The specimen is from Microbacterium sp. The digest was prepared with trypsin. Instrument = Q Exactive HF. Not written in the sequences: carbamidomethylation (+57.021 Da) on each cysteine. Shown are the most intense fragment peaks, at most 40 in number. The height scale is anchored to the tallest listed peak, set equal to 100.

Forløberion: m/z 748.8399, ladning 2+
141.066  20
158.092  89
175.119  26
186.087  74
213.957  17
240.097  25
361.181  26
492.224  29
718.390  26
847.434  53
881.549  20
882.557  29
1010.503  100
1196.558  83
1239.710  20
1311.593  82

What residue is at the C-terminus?
Arginine (R)

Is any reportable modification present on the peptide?
Modifications to report: none.

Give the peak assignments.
[(175.119, "y1 +R"), (361.181, "y3 +GE"), (492.224, "y4 +M"), (718.390, "y6 +LI"), (847.434, "y7 +E"), (1010.503, "y8 +Y"), (1196.558, "y10 +GE"), (1311.593, "y11 +D"), (186.087, "b2 +NA"), (158.092, "a2")]

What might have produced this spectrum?
NADGEYELIMGER
Confidence in the match: very strong, 99%

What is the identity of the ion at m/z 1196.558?
Assignment for m/z 1196.558: y10, i.e. the last 10 residues (GEYELIMGER), charge 1+.

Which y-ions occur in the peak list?
y1, y3, y4, y6, y7, y8, y10 and y11.

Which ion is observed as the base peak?
m/z 1010.503 represents y8, namely the last 8 residues (YELIMGER), charge 1+.